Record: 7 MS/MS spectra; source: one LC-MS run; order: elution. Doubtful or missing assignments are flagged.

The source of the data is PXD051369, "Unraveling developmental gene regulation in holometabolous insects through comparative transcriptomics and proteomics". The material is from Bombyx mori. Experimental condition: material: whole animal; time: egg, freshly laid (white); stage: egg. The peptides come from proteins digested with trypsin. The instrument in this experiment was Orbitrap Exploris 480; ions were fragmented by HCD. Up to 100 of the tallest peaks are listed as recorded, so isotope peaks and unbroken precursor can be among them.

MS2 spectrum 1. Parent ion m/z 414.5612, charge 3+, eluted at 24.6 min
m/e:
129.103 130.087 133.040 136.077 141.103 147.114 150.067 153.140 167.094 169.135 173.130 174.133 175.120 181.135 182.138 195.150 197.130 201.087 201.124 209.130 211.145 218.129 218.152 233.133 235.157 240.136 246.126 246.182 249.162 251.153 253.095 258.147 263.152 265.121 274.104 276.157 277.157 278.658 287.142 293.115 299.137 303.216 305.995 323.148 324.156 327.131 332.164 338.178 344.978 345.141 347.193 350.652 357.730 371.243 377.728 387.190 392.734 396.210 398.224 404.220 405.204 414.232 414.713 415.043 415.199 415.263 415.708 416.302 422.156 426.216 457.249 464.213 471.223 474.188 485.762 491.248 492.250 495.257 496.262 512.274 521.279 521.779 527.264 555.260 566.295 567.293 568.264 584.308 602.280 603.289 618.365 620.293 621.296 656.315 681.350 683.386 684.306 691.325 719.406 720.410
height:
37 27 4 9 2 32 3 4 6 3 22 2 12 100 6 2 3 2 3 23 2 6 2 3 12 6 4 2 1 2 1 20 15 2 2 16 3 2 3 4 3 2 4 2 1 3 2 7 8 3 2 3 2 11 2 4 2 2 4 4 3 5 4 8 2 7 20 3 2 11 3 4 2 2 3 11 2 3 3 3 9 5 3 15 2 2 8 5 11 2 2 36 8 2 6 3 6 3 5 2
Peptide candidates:
* SLAGH[+57.0215]TSDLKR - 40%
* none of these - 60%
Peak labels:
173.130  a2
174.133  a2 13C
175.120  y1
201.124  b2
303.216  y2
416.302  y3
457.249  y7^2+
485.762  y8^2+
512.274  y9-H2O^2+
521.279  y9^2+
521.779  y9^2+ 13C
618.365  y5
719.406  y6
720.410  y6 13C

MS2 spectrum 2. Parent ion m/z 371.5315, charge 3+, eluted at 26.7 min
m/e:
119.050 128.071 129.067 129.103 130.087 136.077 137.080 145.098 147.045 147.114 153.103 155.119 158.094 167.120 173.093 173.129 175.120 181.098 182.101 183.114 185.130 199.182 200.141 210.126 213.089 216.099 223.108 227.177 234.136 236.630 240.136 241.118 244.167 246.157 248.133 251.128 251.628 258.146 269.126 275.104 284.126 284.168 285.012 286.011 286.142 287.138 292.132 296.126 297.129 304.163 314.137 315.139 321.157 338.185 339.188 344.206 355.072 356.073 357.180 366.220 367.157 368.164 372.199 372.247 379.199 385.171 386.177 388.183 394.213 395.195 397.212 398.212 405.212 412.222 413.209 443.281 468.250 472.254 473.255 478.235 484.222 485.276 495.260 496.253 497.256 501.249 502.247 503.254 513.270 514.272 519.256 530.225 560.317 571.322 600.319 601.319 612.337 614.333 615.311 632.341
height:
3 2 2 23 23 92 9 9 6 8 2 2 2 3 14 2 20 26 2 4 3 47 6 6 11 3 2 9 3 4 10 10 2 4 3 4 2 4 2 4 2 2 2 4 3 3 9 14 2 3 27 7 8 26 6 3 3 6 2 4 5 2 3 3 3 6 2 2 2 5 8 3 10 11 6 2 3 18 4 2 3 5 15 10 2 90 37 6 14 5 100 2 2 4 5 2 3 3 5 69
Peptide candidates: no confident match

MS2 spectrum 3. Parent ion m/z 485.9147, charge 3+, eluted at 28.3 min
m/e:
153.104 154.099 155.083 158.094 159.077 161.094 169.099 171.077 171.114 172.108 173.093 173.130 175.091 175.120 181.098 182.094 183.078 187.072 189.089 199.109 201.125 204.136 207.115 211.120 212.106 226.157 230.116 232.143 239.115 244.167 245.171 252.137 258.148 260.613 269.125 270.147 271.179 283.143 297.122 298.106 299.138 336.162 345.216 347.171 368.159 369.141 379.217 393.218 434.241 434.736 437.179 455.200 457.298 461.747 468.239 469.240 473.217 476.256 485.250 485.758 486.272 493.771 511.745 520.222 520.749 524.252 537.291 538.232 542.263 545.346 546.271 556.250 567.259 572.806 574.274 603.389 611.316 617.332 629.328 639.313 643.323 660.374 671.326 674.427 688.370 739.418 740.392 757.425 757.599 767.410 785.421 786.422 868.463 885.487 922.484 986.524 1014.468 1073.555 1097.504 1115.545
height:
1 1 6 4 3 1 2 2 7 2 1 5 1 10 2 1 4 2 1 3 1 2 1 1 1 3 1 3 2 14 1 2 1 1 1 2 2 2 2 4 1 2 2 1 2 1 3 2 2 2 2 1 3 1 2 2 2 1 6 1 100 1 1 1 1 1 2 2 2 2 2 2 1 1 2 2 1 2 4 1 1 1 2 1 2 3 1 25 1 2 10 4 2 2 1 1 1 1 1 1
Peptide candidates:
* PTAYTHPANSATPK - 99%
Mods: none
Mass error: +4.7 ppm
Intensity explained: 22%
Peak labels:
171.114  a2
181.098  b2-H2O
199.109  b2
226.157  y2-H2O
244.167  y2
245.171  y2 13C
252.137  b3-H2O
270.147  b3
283.143  PAN internal
336.162  b6^2+
345.216  y3
393.218  y8^2+
461.747  y9^2+
473.217  AYTH internal
511.745  b10-H2O^2+
520.749  b10^2+
542.263  PANSAT internal
617.332  y6
629.328  y12^2+
643.323  a6
671.326  b6
688.370  y7
767.410  y8-H2O
785.421  y8
786.422  y8 13C
922.484  y9

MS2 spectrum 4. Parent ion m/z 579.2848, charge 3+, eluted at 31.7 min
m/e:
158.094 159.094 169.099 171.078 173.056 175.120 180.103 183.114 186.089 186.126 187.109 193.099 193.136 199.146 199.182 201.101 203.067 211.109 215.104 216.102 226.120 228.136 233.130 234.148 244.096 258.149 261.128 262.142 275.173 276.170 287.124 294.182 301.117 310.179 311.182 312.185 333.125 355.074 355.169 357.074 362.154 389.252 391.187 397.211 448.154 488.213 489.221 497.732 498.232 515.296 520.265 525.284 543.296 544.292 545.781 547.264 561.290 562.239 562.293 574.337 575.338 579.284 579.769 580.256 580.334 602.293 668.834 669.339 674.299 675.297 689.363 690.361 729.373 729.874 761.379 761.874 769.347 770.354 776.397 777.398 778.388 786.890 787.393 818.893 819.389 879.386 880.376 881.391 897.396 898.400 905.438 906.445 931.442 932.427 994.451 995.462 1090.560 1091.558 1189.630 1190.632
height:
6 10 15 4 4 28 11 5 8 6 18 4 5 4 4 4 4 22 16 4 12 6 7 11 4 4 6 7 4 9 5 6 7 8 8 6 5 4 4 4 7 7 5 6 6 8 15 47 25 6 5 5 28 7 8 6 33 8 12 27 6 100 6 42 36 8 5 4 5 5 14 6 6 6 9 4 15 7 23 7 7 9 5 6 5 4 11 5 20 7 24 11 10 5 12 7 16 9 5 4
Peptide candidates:
* VDGQM[+15.9949]VK[+58.0055]ESNGQITR - 70%
* none of these - 30%
Peak labels:
158.094  y1-NH3
175.120  y1
186.126  y3-H2O^2+
187.109  a2
215.104  b2
276.170  y2
301.117  DGQ internal
333.125  GQM[+15.9949] internal
389.252  y3
448.154  DGQM[+15.9949] internal
545.781  y9^2+
574.337  y5
575.338  y5 13C
579.284  prec^3+
668.834  y11^2+
669.339  y11^2+ 13C
674.299  b12^2+
729.373  y13-CH4SO^2+
729.874  y13-CH4SO^2+ 13C
761.379  y13^2+
761.874  y13^2+ 13C
786.890  y14-CH4SO^2+
787.393  y14-CH4SO^2+ 13C
818.893  y14^2+
819.389  y14^2+ 13C
1090.560  y9
1091.558  y9 13C
1189.630  y10
1190.632  y10 13C

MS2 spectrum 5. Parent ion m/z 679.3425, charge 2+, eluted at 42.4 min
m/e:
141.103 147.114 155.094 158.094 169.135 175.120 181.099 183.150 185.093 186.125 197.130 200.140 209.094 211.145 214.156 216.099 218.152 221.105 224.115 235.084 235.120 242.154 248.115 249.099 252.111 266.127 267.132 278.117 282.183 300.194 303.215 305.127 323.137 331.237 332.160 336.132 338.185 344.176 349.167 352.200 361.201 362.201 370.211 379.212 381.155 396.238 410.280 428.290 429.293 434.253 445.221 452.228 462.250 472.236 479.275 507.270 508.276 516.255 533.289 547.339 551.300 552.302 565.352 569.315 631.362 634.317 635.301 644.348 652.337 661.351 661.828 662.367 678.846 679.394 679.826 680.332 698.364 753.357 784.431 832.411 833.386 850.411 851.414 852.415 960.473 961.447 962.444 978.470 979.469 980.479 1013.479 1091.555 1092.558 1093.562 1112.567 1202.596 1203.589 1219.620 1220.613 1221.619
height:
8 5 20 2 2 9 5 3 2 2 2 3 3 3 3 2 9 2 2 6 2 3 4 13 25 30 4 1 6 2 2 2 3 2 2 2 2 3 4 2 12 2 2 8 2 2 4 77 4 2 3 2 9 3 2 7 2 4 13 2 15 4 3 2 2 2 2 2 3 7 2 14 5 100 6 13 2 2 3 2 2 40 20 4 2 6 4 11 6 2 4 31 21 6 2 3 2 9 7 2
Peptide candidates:
* HQLQPSDVNYR isolated at M+1 - 99%
Mods: none
Intensity explained: 43%
Peak labels:
158.094  y1-NH3
175.120  y1
248.115  b2-H2O
249.099  b2-NH3
266.127  b2
267.132  b2 13C
338.185  y2
361.201  b3-H2O
362.201  b3-H2O 13C
370.211  QLQ internal
379.212  b3
452.228  y3
479.275  a4
507.270  b4
508.276  b4 13C
533.289  y4-H2O
551.300  y4
552.302  y4 13C
678.846  prec^2+
753.357  y6
833.386  y7-NH3
850.411  y7
851.414  y7 13C
852.415  y7 13C2
961.447  y8-NH3
962.444  y8-NH3 13C
978.470  y8
979.469  y8 13C
980.479  y8 13C2
1091.555  y9
1092.558  y9 13C
1093.562  y9 13C2
1202.596  y10-NH3
1219.620  y10
1220.613  y10 13C
1221.619  y10 13C2

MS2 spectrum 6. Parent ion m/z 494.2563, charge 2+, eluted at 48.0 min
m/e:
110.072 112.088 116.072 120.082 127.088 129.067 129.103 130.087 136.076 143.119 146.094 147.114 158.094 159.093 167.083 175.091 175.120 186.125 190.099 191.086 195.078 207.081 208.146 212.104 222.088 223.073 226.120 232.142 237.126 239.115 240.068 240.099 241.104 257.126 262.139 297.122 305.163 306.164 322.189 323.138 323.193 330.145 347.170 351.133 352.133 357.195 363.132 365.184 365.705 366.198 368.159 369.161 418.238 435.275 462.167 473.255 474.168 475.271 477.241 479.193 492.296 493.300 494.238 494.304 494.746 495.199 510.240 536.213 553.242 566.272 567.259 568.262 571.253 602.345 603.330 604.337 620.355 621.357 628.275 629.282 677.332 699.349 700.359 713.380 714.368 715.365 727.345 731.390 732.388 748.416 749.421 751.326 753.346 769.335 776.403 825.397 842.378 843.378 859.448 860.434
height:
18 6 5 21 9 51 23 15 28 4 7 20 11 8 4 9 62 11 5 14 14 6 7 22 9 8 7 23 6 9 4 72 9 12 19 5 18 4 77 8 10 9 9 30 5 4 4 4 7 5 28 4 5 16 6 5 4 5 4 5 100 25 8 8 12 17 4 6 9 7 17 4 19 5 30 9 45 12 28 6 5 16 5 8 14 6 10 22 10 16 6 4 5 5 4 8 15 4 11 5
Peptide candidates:
* [-18.0106]-EQQQGLFR - 75%
* none of these - 25%
Peak labels:
112.088  imm R-NH3
120.082  imm F
158.094  y1-NH3
175.120  y1
212.104  a2
222.088  b2-H2O
223.073  b2-NH3
240.099  b2
241.104  b2 13C
257.126  QQ internal
305.163  y2-NH3
306.164  y2-NH3 13C
322.189  y2
323.193  y2 13C
351.133  b3-NH3
352.133  b3-NH3 13C
366.198  y6-NH3^2+
368.159  b3
369.161  b3 13C
435.275  y3
475.271  y4-NH3
479.193  b4-NH3
492.296  y4
493.300  y4 13C
494.304  y4 13C2
536.213  b5-NH3
553.242  b5
603.330  y5-NH3
604.337  y5-NH3 13C
620.355  y5
621.357  y5 13C
731.390  y6-NH3
732.388  y6-NH3 13C
748.416  y6
749.421  y6 13C
859.448  y7-NH3

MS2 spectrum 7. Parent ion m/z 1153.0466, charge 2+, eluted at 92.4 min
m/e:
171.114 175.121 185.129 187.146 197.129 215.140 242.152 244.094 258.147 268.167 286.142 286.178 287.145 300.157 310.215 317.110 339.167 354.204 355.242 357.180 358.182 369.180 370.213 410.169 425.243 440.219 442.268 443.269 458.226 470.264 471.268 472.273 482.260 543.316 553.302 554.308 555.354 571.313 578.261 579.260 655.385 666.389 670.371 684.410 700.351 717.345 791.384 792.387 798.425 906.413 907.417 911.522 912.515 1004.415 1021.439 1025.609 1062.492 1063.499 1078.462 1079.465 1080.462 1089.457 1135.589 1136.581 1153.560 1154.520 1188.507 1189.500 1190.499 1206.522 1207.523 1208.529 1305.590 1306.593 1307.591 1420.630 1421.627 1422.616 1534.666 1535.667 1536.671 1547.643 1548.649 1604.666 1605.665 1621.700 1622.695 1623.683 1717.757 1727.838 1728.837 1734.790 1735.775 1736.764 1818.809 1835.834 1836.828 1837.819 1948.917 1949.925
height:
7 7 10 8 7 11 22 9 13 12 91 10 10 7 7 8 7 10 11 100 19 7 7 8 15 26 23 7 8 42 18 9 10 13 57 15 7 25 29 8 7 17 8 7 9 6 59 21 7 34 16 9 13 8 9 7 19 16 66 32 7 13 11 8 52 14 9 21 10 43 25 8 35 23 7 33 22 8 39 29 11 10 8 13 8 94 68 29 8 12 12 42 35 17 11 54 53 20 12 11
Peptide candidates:
* VN[+0.9840]AAITAGDAPTTPLC[+57.0215]MGEC[+57.0215]VR - 70%
* none of these - 30%
Peak labels:
175.121  y1
244.094  AGD internal
258.147  a3
268.167  AIT-H2O internal
286.142  b3
286.178  AIT internal
287.145  b3 13C
300.157  PTT internal
339.167  b4-H2O
357.180  b4
358.182  b4 13C
442.268  a5
443.269  a5 13C
470.264  b5
471.268  b5 13C
472.273  b5 13C2
543.316  a6
553.302  b6-H2O
554.308  b6-H2O 13C
571.313  b6
1305.590  y11-H2O
1306.593  y11-H2O 13C
1307.591  y11-H2O 13C2
1420.630  y12
1421.627  y12 13C
1717.757  y16-NH3
1734.790  y16
1818.809  y17-NH3
1835.834  y17
1836.828  y17 13C
1837.819  y17 13C2
1948.917  y18
1949.925  y18 13C